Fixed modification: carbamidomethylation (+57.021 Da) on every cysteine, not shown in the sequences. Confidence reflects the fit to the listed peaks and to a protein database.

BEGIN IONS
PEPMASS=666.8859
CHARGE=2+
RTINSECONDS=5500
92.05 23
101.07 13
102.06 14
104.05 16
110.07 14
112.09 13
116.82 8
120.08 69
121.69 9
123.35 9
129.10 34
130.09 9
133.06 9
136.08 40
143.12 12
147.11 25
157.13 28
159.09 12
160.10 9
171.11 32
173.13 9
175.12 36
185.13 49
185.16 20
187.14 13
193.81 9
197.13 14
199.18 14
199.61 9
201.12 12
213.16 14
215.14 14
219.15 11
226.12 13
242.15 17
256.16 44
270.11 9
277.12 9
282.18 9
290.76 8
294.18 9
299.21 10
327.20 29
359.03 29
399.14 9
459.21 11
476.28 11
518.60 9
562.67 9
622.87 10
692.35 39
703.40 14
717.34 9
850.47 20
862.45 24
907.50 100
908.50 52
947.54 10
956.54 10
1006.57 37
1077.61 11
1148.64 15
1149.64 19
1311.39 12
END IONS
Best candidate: ALAAVGFNITSIR
Conf.: confident
Matched intensity: 42%; Bond coverage: 8 of 12; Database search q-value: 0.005; Residues the ladder does not order: A1-L2, N8-I9, T10-I12
Explained peaks: {"imm. R-NH3": 112.09, "imm. F": 120.08, "a2": 157.13, "y1": 175.12, "b2": 185.13, "internal AAV": 242.15, "b3": 256.16, "a4": 299.21, "b4": 327.20, "y4": 476.28, "y6": 703.40, "y7": 850.47, "y8": 907.50, "y9": 1006.57, "y10": 1077.61, "y11": 1148.64, "y11 isotope": 1149.64}

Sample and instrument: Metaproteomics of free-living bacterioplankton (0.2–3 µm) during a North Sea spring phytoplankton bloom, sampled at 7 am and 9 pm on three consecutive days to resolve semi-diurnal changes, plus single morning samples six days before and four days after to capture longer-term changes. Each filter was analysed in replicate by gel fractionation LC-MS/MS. Experimental condition: organism: bacterioplankton community (unclassified bacteria); material: seawater, 0.2-3 µm filter fraction (free-living bacteria); setting: coastal North Sea, 1 m depth, spring phytoplankton bloom; time: sampling day 7; time of day: 9 pm (late); fraction: gel slice 19. Digestion protease: trypsin. The instrument in this experiment was Q Exactive; ions were fragmented by HCD.